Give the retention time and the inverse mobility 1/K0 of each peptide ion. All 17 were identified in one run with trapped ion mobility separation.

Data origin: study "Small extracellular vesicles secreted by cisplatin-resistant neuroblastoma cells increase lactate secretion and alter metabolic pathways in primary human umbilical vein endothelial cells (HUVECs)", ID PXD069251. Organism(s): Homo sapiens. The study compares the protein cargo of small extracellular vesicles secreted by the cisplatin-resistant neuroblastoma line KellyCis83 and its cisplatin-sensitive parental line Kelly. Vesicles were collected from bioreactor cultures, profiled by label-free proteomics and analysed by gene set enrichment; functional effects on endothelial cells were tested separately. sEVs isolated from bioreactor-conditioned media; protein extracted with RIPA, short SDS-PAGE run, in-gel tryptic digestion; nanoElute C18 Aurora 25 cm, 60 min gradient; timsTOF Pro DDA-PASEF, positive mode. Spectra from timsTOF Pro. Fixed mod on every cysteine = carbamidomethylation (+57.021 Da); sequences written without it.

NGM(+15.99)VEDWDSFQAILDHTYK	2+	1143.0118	46.4	1.252
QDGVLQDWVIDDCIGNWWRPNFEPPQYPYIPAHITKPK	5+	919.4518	54.1	1.019
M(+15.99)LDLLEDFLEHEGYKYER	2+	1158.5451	48.0	1.279
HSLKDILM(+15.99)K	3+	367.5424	17.8	0.701
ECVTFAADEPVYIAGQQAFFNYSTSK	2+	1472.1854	49.8	1.398
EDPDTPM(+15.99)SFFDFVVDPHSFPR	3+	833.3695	53.7	1.016
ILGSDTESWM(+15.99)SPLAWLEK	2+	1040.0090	55.0	1.171
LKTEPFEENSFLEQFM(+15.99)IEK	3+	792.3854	45.3	0.912
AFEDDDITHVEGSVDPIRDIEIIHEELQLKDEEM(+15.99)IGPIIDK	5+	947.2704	53.0	1.080
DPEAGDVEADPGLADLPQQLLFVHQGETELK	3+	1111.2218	51.8	1.069
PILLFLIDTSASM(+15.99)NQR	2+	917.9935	53.6	1.183
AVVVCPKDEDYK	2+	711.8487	14.5	1.012
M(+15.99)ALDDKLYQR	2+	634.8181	17.0	0.964
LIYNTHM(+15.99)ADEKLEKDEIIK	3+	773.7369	22.5	1.034
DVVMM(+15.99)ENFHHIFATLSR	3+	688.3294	40.6	0.919
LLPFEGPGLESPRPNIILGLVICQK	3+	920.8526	56.0	1.004
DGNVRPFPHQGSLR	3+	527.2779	14.7	0.853